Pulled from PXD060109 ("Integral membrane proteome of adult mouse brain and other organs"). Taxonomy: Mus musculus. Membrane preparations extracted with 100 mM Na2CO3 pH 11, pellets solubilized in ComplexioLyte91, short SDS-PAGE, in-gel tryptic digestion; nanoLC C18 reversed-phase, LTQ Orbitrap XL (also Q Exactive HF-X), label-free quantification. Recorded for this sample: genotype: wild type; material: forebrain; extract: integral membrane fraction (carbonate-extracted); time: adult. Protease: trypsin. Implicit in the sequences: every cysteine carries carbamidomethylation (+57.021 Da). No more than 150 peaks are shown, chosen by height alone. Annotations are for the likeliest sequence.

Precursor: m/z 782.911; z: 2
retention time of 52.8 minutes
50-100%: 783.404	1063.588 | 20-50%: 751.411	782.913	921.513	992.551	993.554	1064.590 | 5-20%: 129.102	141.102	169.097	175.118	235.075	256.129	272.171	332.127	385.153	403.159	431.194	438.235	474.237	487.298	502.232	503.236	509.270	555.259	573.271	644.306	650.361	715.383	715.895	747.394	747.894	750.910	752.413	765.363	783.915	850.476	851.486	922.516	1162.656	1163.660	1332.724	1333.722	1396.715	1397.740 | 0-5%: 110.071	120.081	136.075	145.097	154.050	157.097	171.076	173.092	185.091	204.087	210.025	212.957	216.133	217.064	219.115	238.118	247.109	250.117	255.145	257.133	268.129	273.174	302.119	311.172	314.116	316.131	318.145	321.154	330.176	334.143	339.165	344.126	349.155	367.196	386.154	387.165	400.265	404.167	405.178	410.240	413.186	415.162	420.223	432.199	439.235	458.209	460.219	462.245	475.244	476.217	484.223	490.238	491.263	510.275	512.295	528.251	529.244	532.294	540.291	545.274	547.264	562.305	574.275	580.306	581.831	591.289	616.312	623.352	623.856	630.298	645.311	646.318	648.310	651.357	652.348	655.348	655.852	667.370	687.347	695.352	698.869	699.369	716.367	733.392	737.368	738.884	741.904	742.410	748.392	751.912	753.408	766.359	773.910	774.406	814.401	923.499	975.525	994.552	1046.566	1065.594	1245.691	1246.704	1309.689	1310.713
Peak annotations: 175.118 is y(1) +R, 272.171 is y(2) +P, 400.265 is y(3) +K, 487.298 is y(4) +S, 650.361 is y(5) +Y, 751.411 is y(6) +T, 850.476 is y(7) +V, 921.513 is y(8) +A, 992.551 is y(9) +A, 1063.588 is y(10) +A, 532.294 is y(10)++, 1162.656 is y(11) +V, 581.831 is y(11)++, 1309.689 is y(12) +M[Oxidation], 655.348 is y(12)++, 1396.715 is y(13) +S, 698.869 is y(13)++, 747.394 is y(14)++ +P, 169.097 is b(2) +AP, 256.129 is b(3) +S, 502.232 is b(5) +M[Oxidation]V, 573.271 is b(6) +A, 644.306 is b(7) +A, 255.145 is y(2)-NH3, 733.392 is y(6)-H2O, 975.525 is y(9)-NH3, 1046.566 is y(10)-NH3, 1245.691 is y(12)-CH4SO, 623.352 is y(12)-CH4SO++, 1332.724 is y(13)-CH4SO, 738.884 is y(14)-NH3++, 238.118 is b(3)-H2O, 339.165 is b(4)-CH4SO, 385.153 is b(4)-H2O, 438.235 is b(5)-CH4SO, 484.223 is b(5)-H2O, 509.270 is b(6)-CH4SO, 555.259 is b(6)-H2O, 580.306 is b(7)-CH4SO, 687.347 is b(14)-NH3++, 141.102 is a(2), 474.237 is a(5), 545.274 is a(6), 616.312 is a(7), 750.910 is p-CH4SO++, 773.910 is p-H2O++, 782.913 is p++, 157.097 is internal-PS-CO, 185.091 is internal-PS, 216.133 is internal-SK, 217.064 is internal-SM[Oxidation]-H2O, 219.115 is internal-M[Oxidation]V-CO, 235.075 is internal-SM[Oxidation], 247.109 is internal-M[Oxidation]V, 314.116 is internal-PSM[Oxidation]-H2O, 316.131 is internal-SM[Oxidation]V-H2O, 318.145 is internal-M[Oxidation]VA, 332.127 is internal-PSM[Oxidation], 334.143 is internal-SM[Oxidation]V, 405.178 is internal-SM[Oxidation]VA, 431.194 is internal-PSM[Oxidation]V, 136.075 is imm Y, 257.133 is b(3) iso1, 273.174 is y(2) iso1, 386.154 is b(4)-H2O iso1, 432.199 is internal-PSM[Oxidation]V iso1, 439.235 is b(5)-CH4SO iso1, 475.244 is a(5) iso1, 503.236 is b(5) iso1, 510.275 is b(6)-CH4SO iso1, 574.275 is b(6) iso1, 645.311 is b(7) iso1, 646.318 is b(7) iso2, 655.852 is y(12)++ iso1, 699.369 is y(13)++ iso1, 747.894 is y(14)++ iso1, 748.392 is y(14)++ iso2, 752.413 is y(6) iso1, 774.406 is p-H2O++ iso1, 851.486 is y(7) iso1, 922.516 is y(8) iso1, 993.554 is y(9) iso1, 994.552 is y(9) iso2, 1064.590 is y(10) iso1, 1065.594 is y(10) iso2, 1163.660 is y(11) iso1, 1246.704 is y(12)-CH4SO iso1, 1333.722 is y(13)-CH4SO iso1
Call: APSM[Oxidation]VAAAVTYSKPR (prob. 0.99)
Calculated monoisotopic mass: 1563.8079 Da
From protein: ATP synthase F(0) complex subunit g, mitochondrial (Atp5mg, Q9CPQ8)
Taxon: Mus musculus
Residues the ladder does not order: none